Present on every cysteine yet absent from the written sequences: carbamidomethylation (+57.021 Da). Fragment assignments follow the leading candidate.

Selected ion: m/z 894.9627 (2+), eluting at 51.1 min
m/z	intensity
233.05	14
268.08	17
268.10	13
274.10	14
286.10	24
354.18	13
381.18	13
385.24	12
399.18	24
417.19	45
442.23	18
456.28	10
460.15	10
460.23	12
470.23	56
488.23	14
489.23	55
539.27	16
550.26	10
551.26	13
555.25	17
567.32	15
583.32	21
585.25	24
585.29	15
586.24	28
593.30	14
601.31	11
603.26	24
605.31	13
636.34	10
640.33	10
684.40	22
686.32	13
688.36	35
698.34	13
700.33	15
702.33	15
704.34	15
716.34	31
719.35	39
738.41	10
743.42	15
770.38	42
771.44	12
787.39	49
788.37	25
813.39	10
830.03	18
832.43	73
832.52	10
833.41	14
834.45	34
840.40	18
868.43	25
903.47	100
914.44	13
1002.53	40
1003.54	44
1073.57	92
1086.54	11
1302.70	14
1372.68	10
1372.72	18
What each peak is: 605.31 is y5, 719.35 is y6, 832.43 is y7, 903.47 is y8, 1002.53 is y9, 1073.57 is y10, 1372.72 is y13, 743.42 is y14^2, 417.19 is b4, 488.23 is b5, 603.26 is b6, 716.34 is b7, 787.39 is b8, 702.33 is y6-NH3, 286.10 is b3-H2O, 399.18 is b4-H2O, 470.23 is b5-H2O, 585.25 is b6-H2O, 698.34 is b7-H2O, 868.43 is b9-H2O
Peptide: DSTIADLAVALNCGQIK (confident)
Modifications: only the fixed ones; Error: +1.2 ppm; Bonds covered: 10 of 16; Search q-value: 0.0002; From protein: Enolase (eno, B8GW68); Location: 372-388; Species: Caulobacter vibrioides; Observed mass: 1787.911 Da; Specificity: one end was not made by the enzyme; Order not fixed by the main ion series: D1-T3, C13-K17

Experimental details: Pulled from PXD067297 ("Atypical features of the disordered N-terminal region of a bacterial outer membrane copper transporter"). This sample is of Caulobacter vibrioides NA1000 origin. The proteins underwent trypsin digestion. The experiment used timsTOF Pro as its mass spectrometer.